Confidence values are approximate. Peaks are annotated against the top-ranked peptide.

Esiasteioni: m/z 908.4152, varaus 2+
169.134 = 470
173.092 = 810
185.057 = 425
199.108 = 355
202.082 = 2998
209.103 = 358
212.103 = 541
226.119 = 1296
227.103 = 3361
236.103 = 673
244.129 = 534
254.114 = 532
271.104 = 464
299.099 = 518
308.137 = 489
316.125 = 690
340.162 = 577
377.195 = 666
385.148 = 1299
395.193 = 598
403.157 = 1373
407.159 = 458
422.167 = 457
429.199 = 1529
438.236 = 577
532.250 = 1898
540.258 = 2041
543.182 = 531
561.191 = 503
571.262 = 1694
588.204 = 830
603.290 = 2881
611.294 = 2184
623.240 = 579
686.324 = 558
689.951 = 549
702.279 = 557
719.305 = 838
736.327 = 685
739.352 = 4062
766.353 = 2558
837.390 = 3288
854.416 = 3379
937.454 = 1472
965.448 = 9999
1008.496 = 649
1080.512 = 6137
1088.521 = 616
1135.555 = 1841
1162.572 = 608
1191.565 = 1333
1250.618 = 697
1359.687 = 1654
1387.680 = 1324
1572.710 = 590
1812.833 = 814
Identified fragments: {"244.13": "y2", "686.32": "y6", "854.42": "y8", "1080.51": "y10", "1250.62": "y12", "202.08": "b2", "316.13": "b3", "403.16": "b4", "623.24": "b6", "736.33": "b7", "1572.71": "b15", "226.12": "y2-H2O", "227.10": "y2-NH3", "837.39": "y8-NH3", "965.45": "y9-H2O", "185.06": "b2-NH3", "299.10": "b3-NH3", "385.15": "b4-H2O", "719.31": "b7-NH3", "209.10": "int(AH)", "377.20": "int(PAHA)", "395.19": "int(PEPA)", "422.17": "int(NSYG)", "532.25": "int(PEPAH)", "540.26": "int(PAHAY)", "603.29": "int(PEPAHA)", "611.29": "int(PAHAYA)"}
First choice: NSNSYGIPEPAHAYAQP
P(correct): 0.99
Modified residues: none
Share of listed intensity explained: 63%
Observed mass: 1814.816 Da

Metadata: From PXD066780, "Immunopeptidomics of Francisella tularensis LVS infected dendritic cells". These are peptides measured without any protease digest. What were the spectra measured on? Q Exactive.